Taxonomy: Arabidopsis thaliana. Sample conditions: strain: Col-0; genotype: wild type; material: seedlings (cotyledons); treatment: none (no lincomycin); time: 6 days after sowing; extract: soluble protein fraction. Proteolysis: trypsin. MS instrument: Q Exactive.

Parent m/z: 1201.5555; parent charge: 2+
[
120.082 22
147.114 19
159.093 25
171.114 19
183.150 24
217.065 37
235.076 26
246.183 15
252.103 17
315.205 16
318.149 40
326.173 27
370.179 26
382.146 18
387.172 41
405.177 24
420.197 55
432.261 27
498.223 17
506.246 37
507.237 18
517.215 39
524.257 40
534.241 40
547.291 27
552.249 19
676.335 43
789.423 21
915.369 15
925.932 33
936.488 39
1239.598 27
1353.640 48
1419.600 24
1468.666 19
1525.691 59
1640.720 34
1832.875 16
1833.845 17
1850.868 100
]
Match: GLM[+15.9949]SFPLDGN[+0.9840]NSTDFIEDWVK
Probability: 95%
Lower-ranked matches: GLM[+15.9949]SFPLDGNN[+0.9840]STDFIEDWVK (prob. 5%)
The site of the modification is ambiguous.
Chemical formula: C107H156N24O37S; Monoisotopic mass: 2401.0784 Da; Share of listed intensity explained: 74%; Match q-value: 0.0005; Neutral mass: 2401.096 Da; Residues the ladder does not order: G1-L2, S4-F5, P6-L7, S12-D14
Assignments (best match): 120.082 (F immonium), 147.114 (y1), 159.093 (W immonium), 171.114 (b2), 217.065 (int. M[+15.9949]S-H2O), 235.076 (int. M[+15.9949]S), 246.183 (y2), 318.149 (b3), 326.173 (int. PLD), 382.146 (int. M[+15.9949]SF), 387.172 (b4-H2O), 432.261 (y3), 498.223 (int. PLDGN[+0.9840]), 524.257 (a5), 534.241 (b5-H2O), 547.291 (y4), 552.249 (b5), 676.335 (y5), 789.423 (y6), 925.932 (y16^2), 936.488 (y7), 1239.598 (y10), 1353.640 (y11), 1468.666 (y12), 1525.691 (y13), 1640.720 (y14), 1833.845 (y16-NH3), 1850.868 (y16)